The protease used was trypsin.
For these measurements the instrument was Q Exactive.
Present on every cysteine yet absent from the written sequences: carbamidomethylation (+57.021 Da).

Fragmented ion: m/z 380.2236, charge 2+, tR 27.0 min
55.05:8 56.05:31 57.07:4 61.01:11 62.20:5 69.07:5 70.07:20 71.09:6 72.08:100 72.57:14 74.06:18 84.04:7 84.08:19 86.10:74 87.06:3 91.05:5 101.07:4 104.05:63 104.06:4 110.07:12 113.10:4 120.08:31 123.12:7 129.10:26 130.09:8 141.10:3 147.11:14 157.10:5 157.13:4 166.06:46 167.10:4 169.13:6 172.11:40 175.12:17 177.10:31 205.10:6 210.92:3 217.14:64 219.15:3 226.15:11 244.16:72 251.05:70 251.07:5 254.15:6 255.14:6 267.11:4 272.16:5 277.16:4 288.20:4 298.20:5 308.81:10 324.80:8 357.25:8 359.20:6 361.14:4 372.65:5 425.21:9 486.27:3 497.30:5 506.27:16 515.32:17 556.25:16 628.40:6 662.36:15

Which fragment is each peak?
86.10 is imm(L/I) | 244.16 is y2 | 217.14 is a2 | 104.05 is imm(M) | 129.10 is y1-H2O | 70.07 is imm(P) | 84.08 is imm(K-NH3) | 74.06 is imm(T) | 515.32 is y5 | 147.11 is y1 | 226.15 is y2-H2O | 357.25 is y3 | 130.09 is y1-NH3 | 628.40 is y6 | 254.15 is internal IGT-H2O | 497.30 is y5-H2O | 272.16 is internal IGT

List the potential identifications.
MIGTLPK
Probability: 0.99

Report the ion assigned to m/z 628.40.
m/z: 628.40 | Ion: y6 | Description: the last 6 residues (IGTLPK), charge 1+

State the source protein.
Uncharacterized protein (NITMOv2_2497, A0A0K2GD88), residues 6 to 12.

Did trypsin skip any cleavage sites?
No, none.

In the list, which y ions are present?
y1, y2, y3, y5 and y6.